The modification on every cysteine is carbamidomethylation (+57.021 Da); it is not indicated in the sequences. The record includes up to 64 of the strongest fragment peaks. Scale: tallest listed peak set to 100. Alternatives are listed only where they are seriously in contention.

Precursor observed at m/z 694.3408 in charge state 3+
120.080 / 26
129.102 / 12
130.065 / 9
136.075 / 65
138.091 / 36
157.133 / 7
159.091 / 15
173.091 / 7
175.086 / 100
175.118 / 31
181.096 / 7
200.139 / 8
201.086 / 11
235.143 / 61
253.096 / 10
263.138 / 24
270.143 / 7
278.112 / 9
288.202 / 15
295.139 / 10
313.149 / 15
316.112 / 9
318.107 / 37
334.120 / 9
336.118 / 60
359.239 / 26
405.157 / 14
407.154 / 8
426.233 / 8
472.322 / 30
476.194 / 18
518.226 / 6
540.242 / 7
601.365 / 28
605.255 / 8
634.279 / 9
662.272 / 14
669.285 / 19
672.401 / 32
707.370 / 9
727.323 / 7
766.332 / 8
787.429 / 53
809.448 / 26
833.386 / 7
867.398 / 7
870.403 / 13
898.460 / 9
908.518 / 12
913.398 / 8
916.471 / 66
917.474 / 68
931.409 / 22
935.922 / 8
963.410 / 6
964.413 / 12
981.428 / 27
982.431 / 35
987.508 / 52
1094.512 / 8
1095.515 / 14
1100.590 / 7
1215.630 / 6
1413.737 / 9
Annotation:
mz,ion
175.12,y1+
288.20,y2+
359.24,y3+
472.32,y4+
601.37,y5+
672.40,y6+
787.43,y7+
916.47,y8+
987.51,y9+
1100.59,y10+
263.14,b2+
540.24,b5+
669.29,b6+
766.33,b7+
981.43,b9+
1094.51,b10+
898.46,y8-H2O+
963.41,b9-H2O+
235.14,a2+
173.09,internal-AE-CO
201.09,internal-AE
278.11,internal-GGY
295.14,internal-PTN-H2O
313.15,internal-PTN
316.11,internal-AED
407.15,internal-GGYE
426.23,internal-PTNL
136.08,Y immonium
917.47,y8+ iso1
Leading candidate: YVGGYEPTNLAEDAELAIR, probability 0.99
Bond coverage: 14 of 18; Protein: Glycosyl transferase family 2 (NVIE_018130, A0A060HSD4)

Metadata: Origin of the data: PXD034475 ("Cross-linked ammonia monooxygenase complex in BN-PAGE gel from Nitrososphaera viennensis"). The specimen is from Nitrososphaera viennensis EN76. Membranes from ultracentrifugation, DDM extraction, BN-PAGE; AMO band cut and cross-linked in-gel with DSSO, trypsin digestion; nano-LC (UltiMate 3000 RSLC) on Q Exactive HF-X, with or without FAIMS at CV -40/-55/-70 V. Sample conditions: strain: EN76; material: membrane protein complex (ammonia monooxygenase band); treatment: DSSO cross-linking; medium: freshwater medium with ammonium chloride and pyruvate, continuous culture; extract: DDM membrane extract, BN-PAGE band 7. Proteins were cut into peptides with trypsin. Fragmentation = HCD.